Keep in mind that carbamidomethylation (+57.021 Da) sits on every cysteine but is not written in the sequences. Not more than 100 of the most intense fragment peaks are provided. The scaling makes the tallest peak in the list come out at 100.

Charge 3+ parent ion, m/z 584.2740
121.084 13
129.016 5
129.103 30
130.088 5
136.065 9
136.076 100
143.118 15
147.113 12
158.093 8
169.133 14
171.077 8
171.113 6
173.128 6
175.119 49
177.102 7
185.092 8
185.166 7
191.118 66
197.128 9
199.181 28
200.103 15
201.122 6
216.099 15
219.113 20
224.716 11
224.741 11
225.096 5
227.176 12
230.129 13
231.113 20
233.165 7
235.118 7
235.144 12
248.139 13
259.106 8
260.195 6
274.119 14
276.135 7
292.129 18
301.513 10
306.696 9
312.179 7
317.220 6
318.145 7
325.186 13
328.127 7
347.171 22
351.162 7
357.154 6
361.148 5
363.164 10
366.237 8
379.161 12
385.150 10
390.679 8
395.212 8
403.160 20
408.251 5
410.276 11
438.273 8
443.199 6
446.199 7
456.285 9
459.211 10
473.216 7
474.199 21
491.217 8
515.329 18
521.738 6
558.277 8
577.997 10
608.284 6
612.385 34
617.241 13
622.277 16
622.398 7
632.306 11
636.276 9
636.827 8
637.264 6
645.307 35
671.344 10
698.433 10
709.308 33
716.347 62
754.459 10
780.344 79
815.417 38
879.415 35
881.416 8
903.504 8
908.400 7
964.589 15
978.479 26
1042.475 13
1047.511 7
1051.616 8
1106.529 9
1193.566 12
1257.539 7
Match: FAQFSGAYVASYM(+15.99)HR, 99%
Chemical formula: C80H111N21O22S | Theoretical neutral mass: 1749.7933 Da | Precursor error: +3.9 ppm | Share of listed intensity explained: 50% | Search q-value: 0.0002 | Neutral mass: 1749.800 Da | Residues the ladder does not order: F1-A2, F4-A7
Fragment matches: {"175.12": "y1", "312.18": "y2", "459.21": "y3", "622.28": "y4", "709.31": "y5", "780.34": "y6", "390.68": "y6²⁺", "879.42": "y7", "1042.48": "y8", "521.74": "y8²⁺", "219.11": "b2", "347.17": "b3", "158.09": "y1-NH3", "395.21": "y3-CH4SO", "558.28": "y4-CH4SO", "645.31": "y5-CH4SO", "716.35": "y6-CH4SO", "815.42": "y7-CH4SO", "978.48": "y8-CH4SO", "1106.53": "y10-CH4SO", "1193.57": "y11-CH4SO", "191.12": "a2", "216.10": "internal SGA", "274.12": "internal FSG-H2O", "292.13": "internal FSG", "363.16": "internal QFS", "379.16": "internal SGAY", "136.08": "immonium Y"}
Looks chimeric with: ILPSETSDPHAHSPLAAPGVALR, charge 4, m/z 584.82; its peaks: b2 227.18, y5 515.33, y6 612.39, y8 754.46, y10 964.59

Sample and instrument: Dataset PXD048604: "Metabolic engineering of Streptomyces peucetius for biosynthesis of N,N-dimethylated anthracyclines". This one is from Streptomyces peucetius subsp. caesius. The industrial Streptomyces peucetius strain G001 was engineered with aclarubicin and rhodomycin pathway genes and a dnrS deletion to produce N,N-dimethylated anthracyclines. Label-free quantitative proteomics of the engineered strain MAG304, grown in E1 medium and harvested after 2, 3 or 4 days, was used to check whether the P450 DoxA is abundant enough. Proteolysis was carried out with trypsin. Instrument: Q Exactive HF (fragmentation by HCD).